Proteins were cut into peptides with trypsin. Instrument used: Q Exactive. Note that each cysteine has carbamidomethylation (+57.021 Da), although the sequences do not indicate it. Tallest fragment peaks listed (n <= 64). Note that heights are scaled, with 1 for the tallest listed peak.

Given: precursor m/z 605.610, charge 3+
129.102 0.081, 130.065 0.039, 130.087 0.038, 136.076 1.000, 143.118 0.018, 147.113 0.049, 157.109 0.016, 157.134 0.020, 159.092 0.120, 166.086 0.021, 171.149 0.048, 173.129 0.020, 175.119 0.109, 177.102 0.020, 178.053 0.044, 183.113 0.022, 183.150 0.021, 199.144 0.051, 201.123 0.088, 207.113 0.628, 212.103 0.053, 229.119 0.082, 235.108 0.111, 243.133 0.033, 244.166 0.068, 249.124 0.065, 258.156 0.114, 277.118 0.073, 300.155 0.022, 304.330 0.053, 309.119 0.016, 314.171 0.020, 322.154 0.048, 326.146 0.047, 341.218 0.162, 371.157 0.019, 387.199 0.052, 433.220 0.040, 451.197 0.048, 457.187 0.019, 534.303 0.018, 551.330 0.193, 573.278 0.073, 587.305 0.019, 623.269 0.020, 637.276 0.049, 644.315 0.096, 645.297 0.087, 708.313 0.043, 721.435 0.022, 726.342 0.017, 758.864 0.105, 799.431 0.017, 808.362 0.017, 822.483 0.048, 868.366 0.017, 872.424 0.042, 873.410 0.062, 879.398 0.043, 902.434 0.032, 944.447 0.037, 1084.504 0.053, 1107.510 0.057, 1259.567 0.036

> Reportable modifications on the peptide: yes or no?
Yes. Present: oxidation on M13.

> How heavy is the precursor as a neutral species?
Neutral mass = 3 × (m/z − 1.00728) = 1813.808 Da.

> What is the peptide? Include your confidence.
AYFERPDIDAWEM(ox)R
Probability correct: 0.99
Could also be: none

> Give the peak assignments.
175.119: y1+
322.154: y2+
451.197: y3+
637.276: y4+
708.313: y5+
235.108: b2+
879.398: b7+
1107.510: b9+
157.109: y1-H2O+
258.156: y2-CH4SO+
387.199: y3-CH4SO+
573.278: y4-CH4SO+
644.315: y5-CH4SO+
872.424: y7-CH4SO+
1084.504: y9-CH4SO+
207.113: a2+
201.123: DI-CO internal
229.119: DI internal
249.124: FE-CO internal
277.118: FE internal
300.155: IDA internal
433.220: FER internal
136.076: Imm-Y
159.092: Imm-W